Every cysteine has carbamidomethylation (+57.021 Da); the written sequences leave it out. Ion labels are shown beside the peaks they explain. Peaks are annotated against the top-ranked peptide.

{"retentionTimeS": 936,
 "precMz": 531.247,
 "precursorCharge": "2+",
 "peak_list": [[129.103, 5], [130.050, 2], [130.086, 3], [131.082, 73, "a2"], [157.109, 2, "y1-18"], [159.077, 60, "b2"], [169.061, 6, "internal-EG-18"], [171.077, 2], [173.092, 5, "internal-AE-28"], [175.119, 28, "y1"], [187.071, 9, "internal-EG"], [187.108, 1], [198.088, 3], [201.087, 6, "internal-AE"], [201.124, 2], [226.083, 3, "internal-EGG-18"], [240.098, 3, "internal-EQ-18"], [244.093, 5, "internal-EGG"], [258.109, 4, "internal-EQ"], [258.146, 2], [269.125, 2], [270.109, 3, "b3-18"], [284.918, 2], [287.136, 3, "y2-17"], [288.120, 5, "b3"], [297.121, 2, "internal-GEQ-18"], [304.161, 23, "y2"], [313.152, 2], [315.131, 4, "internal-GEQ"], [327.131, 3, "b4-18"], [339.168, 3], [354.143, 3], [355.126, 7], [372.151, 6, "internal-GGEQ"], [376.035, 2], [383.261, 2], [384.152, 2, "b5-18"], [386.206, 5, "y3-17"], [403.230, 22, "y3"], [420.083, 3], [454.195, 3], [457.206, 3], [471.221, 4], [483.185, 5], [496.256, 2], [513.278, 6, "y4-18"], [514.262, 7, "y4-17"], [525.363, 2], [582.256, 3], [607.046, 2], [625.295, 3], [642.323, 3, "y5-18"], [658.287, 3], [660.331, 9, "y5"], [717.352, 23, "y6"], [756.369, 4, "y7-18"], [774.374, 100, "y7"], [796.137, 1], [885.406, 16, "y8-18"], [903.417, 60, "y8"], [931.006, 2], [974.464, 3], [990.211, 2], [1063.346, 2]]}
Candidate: SAEGGEQVER
Chance of being right: 0.99
Could also be: n/a
Molecular formula: C41H68N14O19
Monoisotopic mass: 1060.4785 Da
Intensity explained: 86%
Bonds covered: 7 of 9
Observed mass: 1060.479 Da

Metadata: The sample was sourced from Homo sapiens. Tandem mass spectra were obtained by HCD.